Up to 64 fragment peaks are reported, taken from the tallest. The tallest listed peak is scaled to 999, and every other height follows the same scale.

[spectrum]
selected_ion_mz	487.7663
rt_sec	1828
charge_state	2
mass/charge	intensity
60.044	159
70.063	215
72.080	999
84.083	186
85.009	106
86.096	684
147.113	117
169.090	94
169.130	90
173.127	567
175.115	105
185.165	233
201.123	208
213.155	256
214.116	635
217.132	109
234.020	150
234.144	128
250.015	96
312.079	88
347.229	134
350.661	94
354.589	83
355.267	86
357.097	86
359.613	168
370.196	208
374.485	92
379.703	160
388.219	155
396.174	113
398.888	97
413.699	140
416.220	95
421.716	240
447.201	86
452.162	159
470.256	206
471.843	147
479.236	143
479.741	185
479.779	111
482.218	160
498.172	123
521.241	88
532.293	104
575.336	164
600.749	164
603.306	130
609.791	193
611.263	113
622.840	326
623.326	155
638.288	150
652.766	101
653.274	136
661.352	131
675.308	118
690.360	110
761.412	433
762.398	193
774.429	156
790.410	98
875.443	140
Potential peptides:
1. VNADDIISK, 90%
Mods: none
Share of listed intensity explained: 33%
Cleavages seen: 7 of 8
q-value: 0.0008
Protein match: ENT domain-containing protein (L484_018022, W9S7Q5)
Residues: 125-133
Residues whose order the peaks leave open: D5-I6
Peak labels: 72.080 -> Imm-V; 86.096 -> Imm-L/I; 214.116 -> b2; 761.412 -> y7; 575.336 -> y5; 60.044 -> Imm-S; 875.443 -> y8; 347.229 -> y3; 234.144 -> y2; 147.113 -> y1; 611.263 -> b6-NH3; 690.360 -> y6

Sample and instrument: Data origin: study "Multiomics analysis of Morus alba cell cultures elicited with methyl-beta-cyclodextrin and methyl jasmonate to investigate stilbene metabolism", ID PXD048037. The sample under study is from Morus alba. Recorded for this sample: material: suspension culture cells; extract: total protein, phenol extraction, tryptic digest. Enzymatic digestion was performed using trypsin. These are CID spectra acquired on 6550 iFunnel Q-TOF LC/MS.